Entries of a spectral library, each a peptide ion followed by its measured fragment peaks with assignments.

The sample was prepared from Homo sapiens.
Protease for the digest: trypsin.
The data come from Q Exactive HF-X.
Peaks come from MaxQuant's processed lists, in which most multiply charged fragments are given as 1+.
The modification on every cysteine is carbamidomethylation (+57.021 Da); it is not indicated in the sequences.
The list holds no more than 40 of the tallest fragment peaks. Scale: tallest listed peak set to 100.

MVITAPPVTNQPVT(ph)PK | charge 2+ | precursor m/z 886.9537
203.122:12 a2
215.140:2 int. IT
231.117:19 b2
244.166:6 y2
253.094:5
257.132:3
268.167:4 int. ITA-H2O
286.122:6
286.177:3 int. ITA
296.198:4
304.134:4
344.204:4 b3
367.238:4
385.192:16
399.209:3
403.202:7
427.241:10 b4-H2O
445.250:4 b4
498.277:5 b5-H2O
516.291:2 b5
523.328:3 y5-H3PO4
580.328:15 y11-H3PO4 2+
621.305:10 y5
637.336:5 int. PPVTNQ
833.452:5
866.486:2
916.490:32
964.454:3 y8
1062.604:2 y10-H3PO4
1063.550:4
1141.642:3
1142.624:4
1159.651:29 y11-H3PO4
1177.667:7
1239.618:11 y11-H2O
1257.629:100 y11
1259.654:5
1328.668:3 y12
1429.715:2 y13
1521.790:4
Assignment confidence: 0.99